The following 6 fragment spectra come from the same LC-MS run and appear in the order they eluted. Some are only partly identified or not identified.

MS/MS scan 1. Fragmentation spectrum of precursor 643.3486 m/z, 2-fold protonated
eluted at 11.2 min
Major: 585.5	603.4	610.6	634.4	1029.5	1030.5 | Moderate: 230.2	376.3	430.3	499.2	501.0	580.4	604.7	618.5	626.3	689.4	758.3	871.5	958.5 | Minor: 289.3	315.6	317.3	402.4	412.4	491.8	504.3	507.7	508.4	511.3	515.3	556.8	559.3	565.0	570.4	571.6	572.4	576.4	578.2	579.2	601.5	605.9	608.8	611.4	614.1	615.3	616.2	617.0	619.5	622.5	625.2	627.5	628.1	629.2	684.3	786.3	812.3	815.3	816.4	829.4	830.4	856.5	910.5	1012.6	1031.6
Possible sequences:
1. [TMT6plex]-SIS[Phospho]ANQK[TMT6plex] | confident
Chemical formula: C46[13C]8H95N12[15N]2O19P
Error: -1.4 ppm
Backbone bonds with an ion: 6 of 6
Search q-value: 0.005
Peak identities:
* 289.3 = a1
* 317.3 = b1
* 376.3 = y1
* 402.4 = a2
* 412.4 = b2-H2O
* 430.3 = b2
* 499.2 = b3-H3PO4
* 504.3 = y2
* 570.4 = b4-H3PO4
* 579.2 = b3-H2O
* 618.5 = y3
* 619.5 = y3 iso1
* 634.4 = precursor-H2O^2
* 684.3 = b5-H3PO4
* 689.4 = y4
* 758.3 = y5-H3PO4
* 812.3 = b6-H3PO4
* 856.5 = y5
* 871.5 = y6-H3PO4
* 910.5 = b6

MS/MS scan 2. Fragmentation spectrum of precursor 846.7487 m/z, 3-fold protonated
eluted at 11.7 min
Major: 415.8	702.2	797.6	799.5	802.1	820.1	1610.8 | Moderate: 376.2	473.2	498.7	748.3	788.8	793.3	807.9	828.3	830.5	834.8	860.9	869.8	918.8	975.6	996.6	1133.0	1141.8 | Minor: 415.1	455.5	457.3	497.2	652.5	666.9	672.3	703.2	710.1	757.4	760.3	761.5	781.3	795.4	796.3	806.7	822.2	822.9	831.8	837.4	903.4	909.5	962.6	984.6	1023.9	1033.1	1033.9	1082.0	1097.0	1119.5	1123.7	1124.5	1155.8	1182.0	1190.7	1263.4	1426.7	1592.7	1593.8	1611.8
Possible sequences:
1. [TMT6plex]-GADNDGSGSESGYTT[Phospho]PK[TMT6plex]K[TMT6plex] | fairly confident
2. [TMT6plex]-GADNDGSGSESGYT[Phospho]TPK[TMT6plex]K[TMT6plex] | doubtful
Chemical formula: C95[13C]12H172N24[15N]3O41P
Error: -0.5 ppm
Backbone bonds with an ion: 8 of 17
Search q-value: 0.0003
Peak identities for the leading candidate:
* 376.2 = y1
* 415.8 = y3^2
* 457.3 = y4-H3PO4^2
* 473.2 = b3
* 666.9 = y7^2
* 702.2 = b5
* 703.2 = b5 iso1
* 828.3 = b7-H2O
* 830.5 = y3
* 869.8 = y13-H3PO4^2
* 918.8 = y13^2
* 984.6 = y15-H3PO4^2
* 1033.1 = b17-H3PO4^2
* 1119.5 = b10
* 1263.4 = b12
* 1426.7 = b13

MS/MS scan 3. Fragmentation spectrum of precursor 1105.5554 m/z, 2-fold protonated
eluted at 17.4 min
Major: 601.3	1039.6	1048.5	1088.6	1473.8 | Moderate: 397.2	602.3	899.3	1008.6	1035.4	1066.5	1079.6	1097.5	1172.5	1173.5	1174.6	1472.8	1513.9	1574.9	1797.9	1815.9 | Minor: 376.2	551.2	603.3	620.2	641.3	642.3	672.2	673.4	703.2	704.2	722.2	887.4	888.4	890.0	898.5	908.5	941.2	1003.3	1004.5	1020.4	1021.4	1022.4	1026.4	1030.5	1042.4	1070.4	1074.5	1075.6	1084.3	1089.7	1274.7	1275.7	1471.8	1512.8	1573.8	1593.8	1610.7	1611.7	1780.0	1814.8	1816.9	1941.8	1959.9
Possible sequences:
1. [TMT6plex]-S[Phospho]PGSTPTTPTSSQAPQK[TMT6plex] | leaning
2. [TMT6plex]-SPGST[Phospho]PTTPTSSQAPQK[TMT6plex] | doubtful
Peak identities for the leading candidate:
* 376.2 = y1
* 397.2 = b1
* 551.2 = b3
* 601.3 = y3
* 620.2 = b4-H2O
* 641.3 = b5-H3PO4
* 672.2 = y4
* 887.4 = y6
* 1020.4 = b8-H2O
* 1075.6 = y8
* 1097.5 = precursor-NH3^2
* 1172.5 = y9
* 1471.8 = y12

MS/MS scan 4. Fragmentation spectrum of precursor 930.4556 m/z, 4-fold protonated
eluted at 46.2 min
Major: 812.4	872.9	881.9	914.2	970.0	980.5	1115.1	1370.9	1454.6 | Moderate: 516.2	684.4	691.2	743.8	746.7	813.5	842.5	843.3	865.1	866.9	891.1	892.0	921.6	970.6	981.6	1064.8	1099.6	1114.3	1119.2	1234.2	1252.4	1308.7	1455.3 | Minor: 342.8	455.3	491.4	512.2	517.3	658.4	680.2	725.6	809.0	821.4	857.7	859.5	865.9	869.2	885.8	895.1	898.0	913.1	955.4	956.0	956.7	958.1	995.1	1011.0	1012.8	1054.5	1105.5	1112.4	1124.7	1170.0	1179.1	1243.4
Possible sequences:
1. [TMT6plex]-TGQPAQPAPSAQQPPRPPAS[Phospho]PDEPSVAASSVGSSR | doubtful
2. [TMT6plex]-TGQPAQPAPSAQQPPRPPASPDEPS[Phospho]VAASSVGSSR | doubtful
3. [TMT6plex]-TGQPAQPAPSAQQPPRPPASPDEPSVAASS[Phospho]VGSSR | doubtful
4. [TMT6plex]-TGQPAQPAPSAQQPPRPPASPDEPSVAAS[Phospho]SVGSSR | doubtful
Peak identities for the leading candidate:
* 342.8 = b5^2
* 516.2 = b3
* 517.3 = b3 iso1
* 684.4 = b5
* 812.4 = b6
* 813.5 = b6 iso1
* 821.4 = y9
* 842.5 = y17^2
* 881.9 = y18-H2O^2 or y26^3
* 891.1 = y18^2
* 914.2 = y27^3
* 921.6 = b16^2
* 970.0 = b17^2 or y29^3
* 980.5 = b8
* 981.6 = b8 iso1
* 1114.3 = y22^2
* 1243.4 = b22^2
* 1454.6 = y29^2

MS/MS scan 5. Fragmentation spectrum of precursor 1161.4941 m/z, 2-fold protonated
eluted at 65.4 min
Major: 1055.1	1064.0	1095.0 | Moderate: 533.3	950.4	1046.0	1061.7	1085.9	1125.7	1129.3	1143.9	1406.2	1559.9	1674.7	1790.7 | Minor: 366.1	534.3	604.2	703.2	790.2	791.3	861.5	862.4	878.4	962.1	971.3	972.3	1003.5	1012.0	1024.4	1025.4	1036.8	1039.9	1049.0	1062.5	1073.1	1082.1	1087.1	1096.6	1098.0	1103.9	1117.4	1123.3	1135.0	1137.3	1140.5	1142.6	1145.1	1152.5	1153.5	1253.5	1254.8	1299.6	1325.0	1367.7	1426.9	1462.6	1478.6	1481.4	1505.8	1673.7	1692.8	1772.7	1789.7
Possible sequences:
1. [TMT6plex]-S[Phospho]SSMSS[Phospho]LTGAYASGIPSSSR | doubtful
2. [TMT6plex]-SSS[Phospho]MSS[Phospho]LTGAYASGIPSSSR | doubtful
3. [TMT6plex]-SS[Phospho]SMSS[Phospho]LTGAYASGIPSSSR | doubtful
4. [TMT6plex]-S[Phospho]SSMS[Phospho]SLTGAYASGIPSSSR | doubtful
Peak identities for the leading candidate:
* 533.3 = y5
* 534.3 = y5 iso1
* 604.2 = b4-H3PO4
* 703.2 = y7
* 790.2 = y8
* 791.3 = y8 iso1
* 861.5 = y9
* 862.4 = y9 iso1
* 971.3 = b7-H3PO4
* 1024.4 = y10
* 1129.3 = b9-H3PO4
* 1253.5 = y13
* 1789.7 = b15

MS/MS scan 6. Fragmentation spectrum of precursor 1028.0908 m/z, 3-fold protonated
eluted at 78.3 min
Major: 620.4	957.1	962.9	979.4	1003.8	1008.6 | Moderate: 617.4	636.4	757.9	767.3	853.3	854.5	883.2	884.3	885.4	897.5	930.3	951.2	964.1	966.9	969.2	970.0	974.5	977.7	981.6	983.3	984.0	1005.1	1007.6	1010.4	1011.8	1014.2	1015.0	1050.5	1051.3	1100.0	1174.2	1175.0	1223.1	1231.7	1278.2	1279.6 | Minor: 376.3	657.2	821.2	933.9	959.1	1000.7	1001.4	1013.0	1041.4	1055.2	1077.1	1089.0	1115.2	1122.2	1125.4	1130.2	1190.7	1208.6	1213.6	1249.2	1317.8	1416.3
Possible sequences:
1. [TMT6plex]-AVSGYQS[Phospho]HDDSS[Phospho]DNSEC[Carbamidomethyl]SFPFK[TMT6plex] | doubtful
2. [TMT6plex]-AVS[Phospho]GYQSHDDSS[Phospho]DNSEC[Carbamidomethyl]SFPFK[TMT6plex] | doubtful
3. [TMT6plex]-AVSGYQS[Phospho]HDDS[Phospho]SDNSEC[Carbamidomethyl]SFPFK[TMT6plex] | doubtful
4. [TMT6plex]-AVS[Phospho]GYQSHDDS[Phospho]SDNSEC[Carbamidomethyl]SFPFK[TMT6plex] | doubtful
Peak identities for the leading candidate:
* 376.3 = y1
* 620.4 = y3
* 636.4 = b10-H3PO4^2
* 974.5 = a7
* 1213.6 = y8-NH3
* 1223.1 = b19-H2O^2
* 1231.7 = b20-H3PO4^2

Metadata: Sample from Homo sapiens. Experimental condition: strain: HEK293T; material: cells; extract: phosphopeptide enrichment (Fe-NTA); fraction: 5. The protease used was trypsin. Instrument used: Orbitrap Fusion Lumos. Fragmentation used: CID. Fragment m/z values are accurate only to about 0.5.